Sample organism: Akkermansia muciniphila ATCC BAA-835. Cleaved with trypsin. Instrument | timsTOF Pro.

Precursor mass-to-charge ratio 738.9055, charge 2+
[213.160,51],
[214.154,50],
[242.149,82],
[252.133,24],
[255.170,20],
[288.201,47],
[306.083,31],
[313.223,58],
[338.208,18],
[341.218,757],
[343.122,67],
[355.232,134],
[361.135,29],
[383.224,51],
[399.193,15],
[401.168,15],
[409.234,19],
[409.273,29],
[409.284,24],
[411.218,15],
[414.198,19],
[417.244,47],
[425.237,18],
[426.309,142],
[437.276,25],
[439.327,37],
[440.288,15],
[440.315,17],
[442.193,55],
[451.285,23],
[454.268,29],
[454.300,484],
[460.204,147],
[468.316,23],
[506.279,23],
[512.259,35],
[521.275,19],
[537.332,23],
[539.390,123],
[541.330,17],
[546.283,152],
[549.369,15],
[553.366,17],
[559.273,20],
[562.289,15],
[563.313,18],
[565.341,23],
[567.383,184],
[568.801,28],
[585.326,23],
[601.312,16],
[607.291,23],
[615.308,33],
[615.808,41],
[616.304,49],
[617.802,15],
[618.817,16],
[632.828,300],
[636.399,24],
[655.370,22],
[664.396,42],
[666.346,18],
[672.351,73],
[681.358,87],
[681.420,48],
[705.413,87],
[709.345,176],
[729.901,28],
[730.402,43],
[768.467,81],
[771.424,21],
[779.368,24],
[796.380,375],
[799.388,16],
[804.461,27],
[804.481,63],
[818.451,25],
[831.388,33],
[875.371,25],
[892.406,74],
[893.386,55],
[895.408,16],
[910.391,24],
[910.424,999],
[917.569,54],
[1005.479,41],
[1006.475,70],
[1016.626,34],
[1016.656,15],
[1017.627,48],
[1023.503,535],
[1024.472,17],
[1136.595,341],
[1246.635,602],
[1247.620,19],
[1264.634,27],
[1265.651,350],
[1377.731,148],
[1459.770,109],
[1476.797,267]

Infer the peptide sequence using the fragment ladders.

Since the precursor at m/z 738.9055 has charge 2+, its neutral mass is 1475.796 Da.

y ladder as read from the C-terminus, with water plus a proton (19.018) as the base:
y2 288.201: +269.183 = possibly L/I + R (order not shown)
y3 417.244: +129.043 = E
y4 546.283: +129.039 = E
y5 709.345: +163.062 = Y
y6 796.380: +87.035 = S
y7 910.424: +114.044 = N
y8 1023.503: +113.079 = L/I
y9 1136.595: +113.092 = L/I
y11 1377.731: +241.136 = possibly L/I + Q (order not shown)
From the last y ion up to MH+: 99.07 = V

Beginning at a proton (1.007), read the b ions from the N-terminus:
b2 213.160: +212.153 = possibly L/I + V (order not shown)
b3 341.218: +128.058 = Q
b4 454.300: +113.082 = L/I
b5 567.383: +113.083 = L/I
b6 681.420: +114.037 = N
b7 768.467: +87.047 = S

Between the cleavages of b 213.160 and y 1377.731, by the precursor mass: 113.08 = L/I

Partial sequence: VLQLLNSYEE[269.183]. I and L are not distinguished.

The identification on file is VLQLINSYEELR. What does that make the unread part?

LR weighs 269.185, for the gap of 269.183.
The peptide's calculated mass is 1475.798 Da.

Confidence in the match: 0.99
Matched peaks: {"b2": 213.160, "int LQ-CO": 214.154, "int LQ": 242.149, "y2": 288.201, "a3": 313.223, "b3": 341.218, "int LQL": 355.232, "y3": 417.244, "a4": 426.309, "b4-NH3": 437.276, "b4": 454.300, "int LQLI": 468.316, "y8++": 512.259, "a5": 539.390, "y4": 546.283, "b5-H2O": 549.369, "b5": 567.383, "y9++": 568.801, "y10++": 632.828, "b6-NH3": 664.396, "b6": 681.420, "y5": 709.345, "p-H2O++": 729.901, "p-NH3++": 730.402, "b7": 768.467, "y6-NH3": 779.368, "y6": 796.380, "y7-H2O": 892.406, "y7-NH3": 893.386, "y7": 910.424, "y8-NH3": 1006.475, "y8": 1023.503, "y9": 1136.595, "y10-H2O": 1246.635, "y10-NH3": 1247.620, "y10": 1264.634, "y11": 1377.731, "p": 1476.797}
Probably co-isolated: SGDTVVLVTVVSATK (2+), giving b4 361.135, b5 460.204, b6 559.273, b7 672.351, y7 705.413, b8 771.424, y8 804.481, y9 917.569, y10 1016.626